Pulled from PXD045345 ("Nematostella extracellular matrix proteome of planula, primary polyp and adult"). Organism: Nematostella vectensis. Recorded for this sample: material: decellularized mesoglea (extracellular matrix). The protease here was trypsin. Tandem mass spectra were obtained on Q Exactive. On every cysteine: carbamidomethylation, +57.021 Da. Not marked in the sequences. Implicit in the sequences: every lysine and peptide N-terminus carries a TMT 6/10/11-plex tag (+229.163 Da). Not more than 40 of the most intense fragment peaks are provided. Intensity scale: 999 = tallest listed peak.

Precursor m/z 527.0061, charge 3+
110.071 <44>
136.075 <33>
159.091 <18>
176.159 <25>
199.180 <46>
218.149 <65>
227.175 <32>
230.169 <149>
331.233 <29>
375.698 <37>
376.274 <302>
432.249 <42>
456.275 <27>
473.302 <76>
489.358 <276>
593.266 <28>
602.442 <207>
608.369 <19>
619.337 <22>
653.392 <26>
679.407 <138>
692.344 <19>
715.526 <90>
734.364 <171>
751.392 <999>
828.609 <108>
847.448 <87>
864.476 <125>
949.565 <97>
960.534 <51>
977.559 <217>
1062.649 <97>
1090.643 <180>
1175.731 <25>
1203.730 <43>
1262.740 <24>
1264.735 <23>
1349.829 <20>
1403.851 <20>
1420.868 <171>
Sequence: SRYDILLIK
Est. probability: 99%
Modified residues: only the fixed ones
Chemical formula: C68[13C]8H129N15[15N]2O18
Theoretical neutral mass: 1577.9911 Da
Share of listed intensity explained: 83%
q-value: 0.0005
From protein: Uncharacterized protein (NEMVEDRAFT_v1g246748, A7SQE6)
Protein positions: 886-894
Species: Nematostella vectensis
Measured neutral mass: 1577.996 Da
Order not shown by the fragments: S1-R2, Y3-D4
Labelled peaks:
751.39 → b_4
376.27 → y_1
489.36 → y_2
977.56 → b_6
602.44 → y_3
1090.64 → b_7
734.36 → b_4-NH3
230.17 → intact tag
864.48 → b_5
828.61 → y_5
949.57 → a_6
1062.65 → a_7
715.53 → y_4
847.45 → b_5-NH3
473.30 → b_2
960.53 → b_6-NH3
199.18 → int. IL-CO
1203.73 → b_8
136.08 → imm. Y
227.18 → int. IL
456.28 → b_2-NH3
1175.73 → a_8
619.34 → b_3-NH3
608.37 → a_3